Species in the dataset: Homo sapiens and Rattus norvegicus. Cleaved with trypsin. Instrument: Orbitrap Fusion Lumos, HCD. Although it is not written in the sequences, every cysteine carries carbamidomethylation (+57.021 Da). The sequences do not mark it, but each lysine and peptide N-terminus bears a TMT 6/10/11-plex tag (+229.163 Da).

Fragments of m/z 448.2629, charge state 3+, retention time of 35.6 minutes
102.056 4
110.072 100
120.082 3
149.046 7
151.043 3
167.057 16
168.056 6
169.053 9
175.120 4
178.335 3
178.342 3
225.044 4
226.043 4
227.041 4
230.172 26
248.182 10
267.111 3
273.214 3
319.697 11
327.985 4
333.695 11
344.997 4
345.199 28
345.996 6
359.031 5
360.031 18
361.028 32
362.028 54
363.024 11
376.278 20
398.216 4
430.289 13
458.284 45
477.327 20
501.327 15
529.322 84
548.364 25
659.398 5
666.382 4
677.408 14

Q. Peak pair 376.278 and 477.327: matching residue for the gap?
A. Measured gap 101.049 versus residue mass 101.048: a match to threonine (T).

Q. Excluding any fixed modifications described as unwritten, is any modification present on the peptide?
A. No, none.

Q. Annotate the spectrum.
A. y1 at 376.28; y2 at 477.33; y3 at 548.36; y4 at 677.41; b1 at 345.20; b2 at 458.28; b3 at 529.32; b4 at 666.38; b4 2+ at 333.70; b5 2+ at 398.22; y4-H2O at 659.40; a2 at 430.29; a3 at 501.33; internal-HE at 267.11; immonium E at 102.06; immonium H at 110.07; intact tag at 230.17

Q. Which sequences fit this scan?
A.
1. DLAHEATK [0.99]

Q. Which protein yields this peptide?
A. Laminin subunit alpha-2 (LAMA2, P24043, Homo sapiens), residues 1947 to 1954.

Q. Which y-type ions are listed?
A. y1, y2, y3 and y4.